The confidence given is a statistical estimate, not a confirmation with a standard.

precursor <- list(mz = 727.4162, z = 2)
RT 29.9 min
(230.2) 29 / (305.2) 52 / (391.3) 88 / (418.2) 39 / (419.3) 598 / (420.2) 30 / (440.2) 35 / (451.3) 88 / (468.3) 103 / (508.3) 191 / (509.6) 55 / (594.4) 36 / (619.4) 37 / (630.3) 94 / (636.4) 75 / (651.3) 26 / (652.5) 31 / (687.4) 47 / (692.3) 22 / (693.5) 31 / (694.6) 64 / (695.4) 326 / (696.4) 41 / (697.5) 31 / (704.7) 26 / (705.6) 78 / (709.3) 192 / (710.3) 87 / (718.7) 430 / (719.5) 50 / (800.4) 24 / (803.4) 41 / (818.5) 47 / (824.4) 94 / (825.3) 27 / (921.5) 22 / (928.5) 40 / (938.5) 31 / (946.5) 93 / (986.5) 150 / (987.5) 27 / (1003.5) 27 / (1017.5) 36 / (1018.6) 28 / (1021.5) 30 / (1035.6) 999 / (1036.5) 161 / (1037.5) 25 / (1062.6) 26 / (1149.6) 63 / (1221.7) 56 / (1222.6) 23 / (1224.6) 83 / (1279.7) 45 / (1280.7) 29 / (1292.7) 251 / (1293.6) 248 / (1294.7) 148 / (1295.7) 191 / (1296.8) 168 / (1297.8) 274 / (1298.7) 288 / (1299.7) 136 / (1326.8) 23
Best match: [+304.2071]-NPNTSQGK[+304.2071] [almost certain]
PTMs: a TMTpro tag on the N-terminus and a TMTpro tag on K8
Molecular formula: C49[13C]14H106N14[15N]4O20
Theoretical neutral mass: 1452.8182 Da
Cleavages seen: 6 of 7
Protein match: Zinc transporter ZIP6 (Slc39a6, Q4V887)
Location: 140-147
Species: Rattus norvegicus
Order not fixed by the main ion series: T4-S5
Peak assignments:
a1	391.3
b1	419.3
b1 M+1	420.2
y1	451.3
y2	508.3
y3-17	619.4
b3	630.3
y3	636.4
p-18^2	718.7
b5-18	800.4
b5	818.5
y5	824.4
y5 M+1	825.3
y6-17	921.5
b6-18	928.5
y6	938.5
b6	946.5
b7-17	986.5
b7-17 M+1	987.5
b7	1003.5
y7-18	1017.5
y7	1035.6
y7 M+1	1036.5

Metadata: Source species: Rattus norvegicus. Sample details: strain: Sprague Dawley; material: supraoptic nucleus (neuronal cell bodies); group: treatments mixed within TMT plex: control and 48 h water deprivation; fraction: 13. Digestion enzyme: trypsin. Tandem mass spectra were obtained on Orbitrap Fusion Lumos by means of CID fragmentation. Fragment tolerance: 0.5 m/z.